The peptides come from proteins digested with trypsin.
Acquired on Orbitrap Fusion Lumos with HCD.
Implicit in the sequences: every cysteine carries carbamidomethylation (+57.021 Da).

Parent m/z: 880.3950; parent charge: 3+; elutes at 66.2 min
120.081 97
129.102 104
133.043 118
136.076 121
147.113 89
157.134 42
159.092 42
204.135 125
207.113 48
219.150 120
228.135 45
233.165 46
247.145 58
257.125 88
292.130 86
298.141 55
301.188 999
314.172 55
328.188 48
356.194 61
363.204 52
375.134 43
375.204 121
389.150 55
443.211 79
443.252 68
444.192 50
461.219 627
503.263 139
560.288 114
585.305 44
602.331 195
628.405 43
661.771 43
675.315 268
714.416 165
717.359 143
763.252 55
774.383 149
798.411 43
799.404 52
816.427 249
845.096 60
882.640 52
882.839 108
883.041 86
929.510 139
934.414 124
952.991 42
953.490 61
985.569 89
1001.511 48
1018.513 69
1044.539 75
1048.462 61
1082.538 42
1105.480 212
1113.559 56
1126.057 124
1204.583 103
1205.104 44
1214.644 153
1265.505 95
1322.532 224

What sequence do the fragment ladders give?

The precursor is at m/z 880.3950, its charge is 3+, and its neutral mass is 2638.163 Da.

y ladder, read from the C-terminal end, beginning with water plus a proton (19.018):
y1 147.113: +128.095 = K
y2 204.135: +57.022 = G
y3 301.188: +97.053 = P
y4 461.219: +160.031 = C(+57.02)
y5 560.288: +99.069 = V
y6 675.315: +115.027 = D
y7 774.383: +99.068 = V
y8 934.414: +160.031 = C(+57.02)
y9 1048.462: +114.048 = N
y10 1105.480: +57.018 = G
y11 1265.505: +160.025 = C(+57.02)
y12 1322.532: +57.027 = G
Mass difference, last y ion to MH+: 1316.64 = an unassigned stretch

For the b series, read from the N-terminus and start from a proton (1.007):
b2 247.145: +246.138 = a gap that may be F + V (this step gives no order)
b3 375.204: +128.059 = Q
b4 503.263: +128.059 = Q
b5 602.331: +99.068 = V
b6 717.359: +115.028 = D
b7 816.427: +99.068 = V
b8 929.510: +113.083 = L/I
b9 1044.539: +115.029 = D

The complement of y 1322.532 lies 273.11 from b 1044.539: a gap that may be C(+57.02) + L/I, or S + W (this step gives no order)

Partial sequence: [gap 246.138]QQVDVLD[gap 273.11]GCGNCVDVCPGK. Any L could be I.

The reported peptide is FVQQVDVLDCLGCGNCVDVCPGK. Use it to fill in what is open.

The gap of 246.138 is FV, calculated 246.137.
The gap of 273.11 is C[Carbamidomethyl]L, calculated 273.115.
Calculated mass 2638.165 Da; observed 2638.163 Da.

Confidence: secure, 99%
Labelled peaks:
ion	m/z
immonium F	120.08
y1-H2O	129.10
immonium C(cam)	133.04
y1	147.11
y2	204.14
a2	219.15
internal VQ	228.14
b2	247.15
internal QQ	257.13
y3	301.19
internal VDV	314.17
internal DVL	328.19
internal VQQ	356.19
internal CVD	375.13
b3	375.20
internal LDC	389.15
y4-H2O	443.21
y4-NH3	444.19
y4	461.22
b4	503.26
y5	560.29
b5-NH3	585.31
b5	602.33
y12++	661.77
y6	675.32
b6	717.36
y7	774.38
b7-H2O	798.41
b7-NH3	799.40
b7	816.43
b8	929.51
y8	934.41
b9	1044.54
y9	1048.46
y10	1105.48
y11	1265.51
y12	1322.53